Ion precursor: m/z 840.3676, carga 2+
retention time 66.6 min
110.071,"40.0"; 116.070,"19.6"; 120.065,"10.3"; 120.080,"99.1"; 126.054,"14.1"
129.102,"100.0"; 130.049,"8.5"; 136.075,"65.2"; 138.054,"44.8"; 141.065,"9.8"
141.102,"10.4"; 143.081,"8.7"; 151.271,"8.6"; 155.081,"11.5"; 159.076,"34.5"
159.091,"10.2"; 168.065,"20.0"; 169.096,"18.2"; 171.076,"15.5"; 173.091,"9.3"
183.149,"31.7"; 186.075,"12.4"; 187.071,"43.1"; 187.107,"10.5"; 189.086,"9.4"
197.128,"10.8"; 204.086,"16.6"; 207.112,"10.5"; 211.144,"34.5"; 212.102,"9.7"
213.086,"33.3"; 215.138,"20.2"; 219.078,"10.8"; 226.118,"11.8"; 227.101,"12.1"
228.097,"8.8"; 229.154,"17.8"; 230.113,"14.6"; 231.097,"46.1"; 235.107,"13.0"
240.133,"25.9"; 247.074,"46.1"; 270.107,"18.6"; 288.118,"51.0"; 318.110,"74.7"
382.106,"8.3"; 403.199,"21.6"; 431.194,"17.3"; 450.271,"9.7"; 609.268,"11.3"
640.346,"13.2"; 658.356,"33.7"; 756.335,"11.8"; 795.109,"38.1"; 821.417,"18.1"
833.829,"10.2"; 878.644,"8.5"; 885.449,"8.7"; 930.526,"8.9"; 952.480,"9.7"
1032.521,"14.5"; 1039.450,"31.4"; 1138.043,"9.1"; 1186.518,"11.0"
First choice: MDAIKVYCDFSTGET (0.99)
Modified residues: none
Molecular formula: C72H110N16O26S2
Monoisotopic mass: 1678.7219 Da
Backbone bonds with an ion: 8 of 14
Organism: Homo sapiens
Order not fixed by the main ion series: M1-D2, K5-V6, C8-D9, S11-E14
Annotation:
120.080  Imm-F
318.110  b3
136.075  Imm-Y
288.118  y3-H2O
231.097  y2-H2O
247.074  b2
658.356  b6
1039.450  b9
403.199  a4
821.417  b7
431.194  b4
640.346  b6-H2O
1186.518  b10
219.078  a2
120.065  y1
382.106  int(YCD)

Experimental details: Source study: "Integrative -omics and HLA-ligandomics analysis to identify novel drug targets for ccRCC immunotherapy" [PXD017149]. Taxonomy: Homo sapiens. Experimental condition: material: tumor tissue; clinical group: clear cell renal cell carcinoma; extract: HLA class II peptides (Tü39 and L243 immunoprecipitation). Sample preparation did not include digestion with a protease. Instrument: LTQ Orbitrap, HCD.